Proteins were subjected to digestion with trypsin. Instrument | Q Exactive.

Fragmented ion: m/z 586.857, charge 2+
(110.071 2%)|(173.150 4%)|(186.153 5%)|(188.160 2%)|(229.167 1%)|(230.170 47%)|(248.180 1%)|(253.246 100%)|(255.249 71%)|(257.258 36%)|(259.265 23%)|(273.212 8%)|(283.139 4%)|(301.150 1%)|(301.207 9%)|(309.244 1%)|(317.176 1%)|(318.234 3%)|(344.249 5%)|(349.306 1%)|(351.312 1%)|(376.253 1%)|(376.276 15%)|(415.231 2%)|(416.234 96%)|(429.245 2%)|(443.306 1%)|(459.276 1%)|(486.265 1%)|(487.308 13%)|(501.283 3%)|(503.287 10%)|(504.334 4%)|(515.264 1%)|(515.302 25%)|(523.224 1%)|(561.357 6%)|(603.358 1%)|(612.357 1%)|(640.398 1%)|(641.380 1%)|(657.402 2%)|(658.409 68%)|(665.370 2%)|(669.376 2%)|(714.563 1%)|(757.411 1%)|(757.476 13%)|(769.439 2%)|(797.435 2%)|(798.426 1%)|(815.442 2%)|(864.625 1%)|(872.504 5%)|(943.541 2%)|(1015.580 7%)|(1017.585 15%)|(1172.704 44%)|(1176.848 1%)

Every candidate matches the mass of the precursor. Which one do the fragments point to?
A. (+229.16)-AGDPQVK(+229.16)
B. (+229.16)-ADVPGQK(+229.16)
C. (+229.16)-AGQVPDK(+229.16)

Option B, (+229.16)-ADVPGQK(+229.16).

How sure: firm
Assignments:
whole tag	230.170
a1	273.212
internal-PGQ	283.139
b1	301.207
y1	376.276
b2	416.234
a3	487.308
y2	504.334
b3	515.302
y3	561.357
b4	612.357
y4-18	640.398
y4-17	641.380
y4	658.409
b5	669.376
y5	757.476
a6	769.439
b6	797.435
y6	872.504
precursor	1172.704